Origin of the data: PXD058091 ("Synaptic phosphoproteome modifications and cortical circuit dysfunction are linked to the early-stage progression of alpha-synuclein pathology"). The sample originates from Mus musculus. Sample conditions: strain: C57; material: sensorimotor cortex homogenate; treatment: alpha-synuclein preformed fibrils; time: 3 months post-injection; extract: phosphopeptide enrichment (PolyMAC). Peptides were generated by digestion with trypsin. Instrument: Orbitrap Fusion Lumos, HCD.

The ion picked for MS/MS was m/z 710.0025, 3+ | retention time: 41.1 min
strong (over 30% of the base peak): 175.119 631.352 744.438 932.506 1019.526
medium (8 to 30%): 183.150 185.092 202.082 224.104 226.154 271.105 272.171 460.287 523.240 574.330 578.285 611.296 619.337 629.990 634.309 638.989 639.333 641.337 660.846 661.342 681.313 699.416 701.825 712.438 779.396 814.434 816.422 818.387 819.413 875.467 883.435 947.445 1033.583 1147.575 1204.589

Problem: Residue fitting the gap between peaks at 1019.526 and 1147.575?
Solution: The gap is 128.049, which matches glutamine (Q), residue mass 128.059.

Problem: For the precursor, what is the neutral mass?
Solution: The expression (m/z − 1.00728) × 3 evaluates to 2126.986 Da.

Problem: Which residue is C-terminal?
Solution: Arginine, written R.

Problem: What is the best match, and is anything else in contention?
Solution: SNS(+79.97)LDKQQQSGMLGNSVVR
Match confidence: fairly confident
Alternatives: S(+79.97)NSLDKQQQSGMLGNSVVR (doubtful)
Positional isomers that this scan does not fully resolve.

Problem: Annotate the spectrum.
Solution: 175.119 = y1; 460.287 = y4; 574.330 = y5; 631.352 = y6; 744.438 = y7; 875.467 = y8; 932.506 = y9; 1019.526 = y10; 1147.575 = y11; 202.082 = b2; 271.105 = b3-H3PO4; 883.435 = b8-H3PO4

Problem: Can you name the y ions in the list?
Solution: y1, y4, y5, y6, y7, y8, y9, y10 and y11.